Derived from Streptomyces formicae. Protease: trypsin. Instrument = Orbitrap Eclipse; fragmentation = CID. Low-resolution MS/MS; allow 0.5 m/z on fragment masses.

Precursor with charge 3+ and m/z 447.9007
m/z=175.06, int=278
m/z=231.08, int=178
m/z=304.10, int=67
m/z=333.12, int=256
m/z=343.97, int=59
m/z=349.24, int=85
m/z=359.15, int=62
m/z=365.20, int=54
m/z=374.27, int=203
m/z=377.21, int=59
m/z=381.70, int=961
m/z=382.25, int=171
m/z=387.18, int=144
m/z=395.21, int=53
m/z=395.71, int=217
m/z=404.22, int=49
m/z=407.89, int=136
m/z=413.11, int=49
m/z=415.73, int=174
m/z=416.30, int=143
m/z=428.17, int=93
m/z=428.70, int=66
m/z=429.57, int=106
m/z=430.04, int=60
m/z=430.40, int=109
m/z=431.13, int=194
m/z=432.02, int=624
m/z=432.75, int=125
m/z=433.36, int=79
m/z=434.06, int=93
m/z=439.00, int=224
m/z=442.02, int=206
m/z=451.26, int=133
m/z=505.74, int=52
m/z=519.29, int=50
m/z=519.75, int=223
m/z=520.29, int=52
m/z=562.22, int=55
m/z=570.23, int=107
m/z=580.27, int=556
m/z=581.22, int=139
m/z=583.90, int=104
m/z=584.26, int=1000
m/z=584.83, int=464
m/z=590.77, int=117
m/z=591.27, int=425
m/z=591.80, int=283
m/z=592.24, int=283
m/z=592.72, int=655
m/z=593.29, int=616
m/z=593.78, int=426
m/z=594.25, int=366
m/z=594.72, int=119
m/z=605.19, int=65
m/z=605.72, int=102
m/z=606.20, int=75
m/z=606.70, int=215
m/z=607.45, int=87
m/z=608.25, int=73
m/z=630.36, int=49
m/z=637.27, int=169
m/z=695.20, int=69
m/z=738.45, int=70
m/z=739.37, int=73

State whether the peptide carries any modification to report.
Yep: a TMTpro tag on the N-terminus.

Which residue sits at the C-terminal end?
Arginine (R)

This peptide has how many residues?
7 residues long.

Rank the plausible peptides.
1) (tmtpro)-RWDEFER	confident, 99%

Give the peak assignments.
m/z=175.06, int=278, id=y1
m/z=231.08, int=178, id=none
m/z=304.10, int=67, id=y2
m/z=333.12, int=256, id=none
m/z=343.97, int=59, id=none
m/z=349.24, int=85, id=none
m/z=359.15, int=62, id=none
m/z=365.20, int=54, id=none
m/z=374.27, int=203, id=none
m/z=377.21, int=59, id=none
m/z=381.70, int=961, id=b3 2+
m/z=382.25, int=171, id=none
m/z=387.18, int=144, id=none
m/z=395.21, int=53, id=none
m/z=395.71, int=217, id=none
m/z=404.22, int=49, id=none
m/z=407.89, int=136, id=none
m/z=413.11, int=49, id=none
m/z=415.73, int=174, id=none
m/z=416.30, int=143, id=none
m/z=428.17, int=93, id=none
m/z=428.70, int=66, id=none
m/z=429.57, int=106, id=none
m/z=430.04, int=60, id=none
m/z=430.40, int=109, id=none
m/z=431.13, int=194, id=none
m/z=432.02, int=624, id=none
m/z=432.75, int=125, id=none
m/z=433.36, int=79, id=none
m/z=434.06, int=93, id=none
m/z=439.00, int=224, id=none
m/z=442.02, int=206, id=parent-H2O 3+
m/z=451.26, int=133, id=y3
m/z=505.74, int=52, id=none
m/z=519.29, int=50, id=none
m/z=519.75, int=223, id=b5 2+
m/z=520.29, int=52, id=none
m/z=562.22, int=55, id=none
m/z=570.23, int=107, id=none
m/z=580.27, int=556, id=y4
m/z=581.22, int=139, id=y4 iso1
m/z=583.90, int=104, id=none
m/z=584.26, int=1000, id=b6 2+
m/z=584.83, int=464, id=none
m/z=590.77, int=117, id=none
m/z=591.27, int=425, id=none
m/z=591.80, int=283, id=none
m/z=592.24, int=283, id=none
m/z=592.72, int=655, id=none
m/z=593.29, int=616, id=none
m/z=593.78, int=426, id=none
m/z=594.25, int=366, id=none
m/z=594.72, int=119, id=none
m/z=605.19, int=65, id=none
m/z=605.72, int=102, id=none
m/z=606.20, int=75, id=none
m/z=606.70, int=215, id=none
m/z=607.45, int=87, id=none
m/z=608.25, int=73, id=none
m/z=630.36, int=49, id=b2-NH3
m/z=637.27, int=169, id=none
m/z=695.20, int=69, id=y5
m/z=738.45, int=70, id=none
m/z=739.37, int=73, id=none

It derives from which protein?
Mycothiol S-conjugate amidase (mca, A0A291QET8), residues 211 to 217.

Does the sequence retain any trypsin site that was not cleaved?
1, C-terminal to R1.